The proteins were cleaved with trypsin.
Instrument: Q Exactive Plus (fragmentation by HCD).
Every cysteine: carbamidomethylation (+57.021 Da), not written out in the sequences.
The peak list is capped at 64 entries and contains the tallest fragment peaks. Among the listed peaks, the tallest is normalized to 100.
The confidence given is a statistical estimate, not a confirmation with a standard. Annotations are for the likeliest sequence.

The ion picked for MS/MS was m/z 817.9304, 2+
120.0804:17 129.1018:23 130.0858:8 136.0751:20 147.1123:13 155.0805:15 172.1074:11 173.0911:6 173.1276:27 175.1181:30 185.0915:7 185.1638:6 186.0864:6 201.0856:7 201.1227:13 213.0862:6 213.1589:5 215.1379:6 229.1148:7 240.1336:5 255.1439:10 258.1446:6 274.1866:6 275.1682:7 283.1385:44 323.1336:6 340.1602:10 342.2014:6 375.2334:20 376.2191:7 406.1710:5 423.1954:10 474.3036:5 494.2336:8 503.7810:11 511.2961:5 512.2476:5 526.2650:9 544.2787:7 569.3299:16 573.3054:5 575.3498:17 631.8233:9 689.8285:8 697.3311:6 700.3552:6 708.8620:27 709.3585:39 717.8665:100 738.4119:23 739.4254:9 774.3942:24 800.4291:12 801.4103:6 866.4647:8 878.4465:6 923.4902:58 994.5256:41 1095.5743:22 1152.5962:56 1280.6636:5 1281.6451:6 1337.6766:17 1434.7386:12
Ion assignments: 175.1181 [y1+ +R] | 274.1866 [y2+ +V] | 375.2334 [y3+ +T] | 474.3036 [y4+ +V] | 575.3498 [y5+ +T] | 738.4119 [y6+ +Y] | 866.4647 [y7+ +Q] | 923.4902 [y8+ +G] | 994.5256 [y9+ +A] | 1095.5743 [y10+ +T] | 1152.5962 [y11+ +G] | 1280.6636 [y12+ +Q] | 1337.6766 [y13+ +G] | 1434.7386 [y14+ +P] | 717.8665 [y14++] | 201.1227 [b2+ +SL] | 631.8233 [y12-H2O++] | 708.8620 [y14-H2O++] | 709.3585 [y14-NH3++] | 173.1276 [a2+] | 155.0805 [internal PG] | 173.0911 [internal TA] | 186.0864 [internal GQ] | 283.1385 [internal PGQ] | 340.1602 [internal PGQG] | 512.2476 [internal PGQGTA] | 136.0751 [Y immonium]
Candidate: SLPGQGTAGQYTVTVR [almost certain, 99%]
PTMs: none | Share of listed intensity explained: 66% | Residues whose order the peaks leave open: S1-L2